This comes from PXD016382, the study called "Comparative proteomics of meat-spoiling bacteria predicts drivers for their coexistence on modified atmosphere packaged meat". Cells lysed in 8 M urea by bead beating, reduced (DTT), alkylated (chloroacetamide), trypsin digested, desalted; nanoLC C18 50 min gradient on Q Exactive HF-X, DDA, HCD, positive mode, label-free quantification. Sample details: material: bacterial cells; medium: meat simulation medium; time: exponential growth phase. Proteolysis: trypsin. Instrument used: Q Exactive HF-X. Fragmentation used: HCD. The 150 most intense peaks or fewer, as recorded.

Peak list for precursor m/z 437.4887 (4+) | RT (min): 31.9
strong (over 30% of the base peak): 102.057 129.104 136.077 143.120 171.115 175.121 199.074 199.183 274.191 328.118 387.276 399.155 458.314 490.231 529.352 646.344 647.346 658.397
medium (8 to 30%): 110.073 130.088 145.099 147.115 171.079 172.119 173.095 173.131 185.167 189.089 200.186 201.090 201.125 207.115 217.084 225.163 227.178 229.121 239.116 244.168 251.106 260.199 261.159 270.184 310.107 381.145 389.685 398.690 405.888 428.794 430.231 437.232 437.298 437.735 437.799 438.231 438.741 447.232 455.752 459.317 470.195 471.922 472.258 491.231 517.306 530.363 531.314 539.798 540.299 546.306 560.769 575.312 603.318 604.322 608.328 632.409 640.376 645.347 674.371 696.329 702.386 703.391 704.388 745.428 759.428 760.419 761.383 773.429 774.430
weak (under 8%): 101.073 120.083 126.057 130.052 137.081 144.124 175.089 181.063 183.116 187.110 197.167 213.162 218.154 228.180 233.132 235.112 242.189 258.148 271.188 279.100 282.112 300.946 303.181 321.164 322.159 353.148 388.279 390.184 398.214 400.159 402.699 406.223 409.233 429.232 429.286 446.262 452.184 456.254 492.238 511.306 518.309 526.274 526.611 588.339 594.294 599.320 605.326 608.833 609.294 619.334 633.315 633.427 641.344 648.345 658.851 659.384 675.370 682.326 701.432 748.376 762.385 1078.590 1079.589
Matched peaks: Q immonium (101.07) | H immonium (110.07) | Y immonium (136.08) | Y immonium 13C (137.08) | a2 (143.12) | a2 13C (144.12) | b2 (171.12) | b2 13C (172.12) | y1 (175.12) | y2 (303.18) | y11^3 (405.89) | y11^3 13C (406.22) | y4 (447.23) | y8^2 (455.75) | y8^2 13C (456.25) | y13^3 (471.92) | y13^3 13C (472.26) | y14^3 (526.27) | y14^3 13C (526.61) | y10^2 (539.80) | y10^2 13C (540.30) | y5 (546.31) | y11-H2O^2 (599.32) | y11^2 (608.33) | y11^2 13C (608.83) | y12^2 (658.85) | y6 (674.37) | y6 13C (675.37) | y7 (773.43) | y7 13C (774.43) | y10 (1078.59) | y10 13C (1079.59)
Peptide: GLYPTHPAHVQVSGQR
Reliability: secure, 99%
Not ruled out: none
PTMs: none | Theoretical neutral mass: 1745.8962 Da | Precursor mass error: +16.9 ppm | Matched intensity: 25% | Protein: Methionyl-tRNA formyltransferase (fmt, A0AB35FYJ5) | Protein positions: 230-245 | Species: Leuconostoc gelidum
Probably mixed in: ESEAALVR, 2+, precursor 437.74. Ions: b2 (217.08) | y2 (274.19) | y3 (387.28) | y4 (458.31) | y5 (529.35) | y6 (658.40) | y7 (745.43)